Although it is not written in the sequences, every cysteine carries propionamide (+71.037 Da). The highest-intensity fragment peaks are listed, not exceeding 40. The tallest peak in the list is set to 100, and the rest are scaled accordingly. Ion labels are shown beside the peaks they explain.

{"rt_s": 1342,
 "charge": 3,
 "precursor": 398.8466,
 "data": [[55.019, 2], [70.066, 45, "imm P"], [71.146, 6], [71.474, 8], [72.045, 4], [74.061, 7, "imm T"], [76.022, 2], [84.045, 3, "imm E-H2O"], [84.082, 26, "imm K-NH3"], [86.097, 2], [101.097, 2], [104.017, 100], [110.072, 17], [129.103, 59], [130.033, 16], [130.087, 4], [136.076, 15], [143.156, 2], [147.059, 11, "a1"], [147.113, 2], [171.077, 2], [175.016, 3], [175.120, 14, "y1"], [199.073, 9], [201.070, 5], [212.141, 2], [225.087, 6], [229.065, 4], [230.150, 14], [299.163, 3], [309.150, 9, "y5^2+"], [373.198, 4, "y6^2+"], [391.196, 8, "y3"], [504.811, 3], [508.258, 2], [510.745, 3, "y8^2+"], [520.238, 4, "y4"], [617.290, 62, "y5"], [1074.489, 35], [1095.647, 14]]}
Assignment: CCTKPESER, probability 99%
Mods: only the fixed ones
Monoisotopic mass: 1193.5169 Da
Error: +0.9 ppm
Matched intensity: 36%
Protein: Albumin (ALB, P02769)
Organism: Bos taurus
Observed mass: 1193.518 Da

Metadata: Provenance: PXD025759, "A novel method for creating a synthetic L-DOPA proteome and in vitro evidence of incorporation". The material is from Homo sapiens. The sample: strain: SH-SY5Y; material: cell lysate tryptic digest (pooled, untreated cells); treatment: none (unconverted control digest); dose: none. Proteins were cut into peptides with trypsin. Spectrometer: Q Exactive.